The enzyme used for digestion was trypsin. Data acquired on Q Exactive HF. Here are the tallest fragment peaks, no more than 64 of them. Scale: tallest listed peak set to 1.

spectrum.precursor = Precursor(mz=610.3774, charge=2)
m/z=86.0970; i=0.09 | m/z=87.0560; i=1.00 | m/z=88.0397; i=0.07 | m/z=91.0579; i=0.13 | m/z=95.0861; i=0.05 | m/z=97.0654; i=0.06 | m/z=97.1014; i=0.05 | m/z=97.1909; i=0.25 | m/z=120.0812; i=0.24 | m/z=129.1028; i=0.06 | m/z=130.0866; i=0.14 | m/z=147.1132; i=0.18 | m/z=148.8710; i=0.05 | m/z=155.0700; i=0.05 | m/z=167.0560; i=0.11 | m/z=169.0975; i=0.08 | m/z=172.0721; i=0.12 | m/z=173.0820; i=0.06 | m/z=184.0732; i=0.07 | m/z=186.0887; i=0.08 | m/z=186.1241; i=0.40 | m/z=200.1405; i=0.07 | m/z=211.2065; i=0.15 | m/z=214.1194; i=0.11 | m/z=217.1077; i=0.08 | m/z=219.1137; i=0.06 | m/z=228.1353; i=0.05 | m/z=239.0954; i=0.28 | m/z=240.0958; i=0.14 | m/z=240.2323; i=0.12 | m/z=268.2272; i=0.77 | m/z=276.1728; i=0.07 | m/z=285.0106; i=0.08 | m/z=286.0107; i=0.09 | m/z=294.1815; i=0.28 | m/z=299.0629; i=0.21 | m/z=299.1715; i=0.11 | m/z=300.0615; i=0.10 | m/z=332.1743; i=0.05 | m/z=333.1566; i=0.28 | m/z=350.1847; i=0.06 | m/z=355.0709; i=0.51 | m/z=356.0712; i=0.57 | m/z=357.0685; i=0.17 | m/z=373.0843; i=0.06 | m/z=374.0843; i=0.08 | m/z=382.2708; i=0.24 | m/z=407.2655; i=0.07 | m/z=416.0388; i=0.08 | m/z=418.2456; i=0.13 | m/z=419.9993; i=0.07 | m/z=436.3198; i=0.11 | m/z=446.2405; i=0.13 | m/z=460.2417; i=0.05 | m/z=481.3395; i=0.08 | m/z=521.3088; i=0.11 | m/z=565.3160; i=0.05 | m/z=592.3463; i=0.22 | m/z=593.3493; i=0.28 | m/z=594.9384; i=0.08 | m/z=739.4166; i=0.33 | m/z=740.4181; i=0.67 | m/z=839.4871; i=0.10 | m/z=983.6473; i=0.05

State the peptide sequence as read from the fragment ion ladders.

The precursor sits at m/z 610.3774 with charge 2+, so the neutral mass is 1218.740 Da.

Start at 19.018 (water plus a proton) and follow the y series from the C-terminus:
y1 147.1132: +128.0954 = K
y2 294.1815: +147.0683 = F
y3 407.2655: +113.0840 = L/I
y4 521.3088: +114.0433 = N
y5 592.3463: +71.0375 = A
y6 739.4166: +147.0703 = F
Between the last y ion and the whole peptide (MH+): 480.33 = a gap, not read here

The b series is read from the N-terminus and starts from a proton (1.007):
b1 268.2272: +267.2199 = G with the terminal +210.20
b2 382.2708: +114.0436 = N
b3 481.3395: +99.0687 = V

The peptide [+210.1984]-GNVFANLFK is the match, with a theoretical mass of 1218.738 Da. These steps cannot tell L from I.

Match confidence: 0.90
What each peak is: 87.0560: immonium N; 268.2272: b1; 739.4166: y6; 294.1815: y2; 333.1566: internal-FAN; 120.0812: immonium F; 382.2708: b2; 592.3463: y5; 147.1132: y1; 130.0866: y1-NH3; 446.2405: internal-FANL; 240.2323: a1; 299.1715: internal-ANL; 521.3088: y4; 86.0970: immonium L/I; 481.3395: b3; 276.1728: y2-H2O; 407.2655: y3; 129.1028: y1-H2O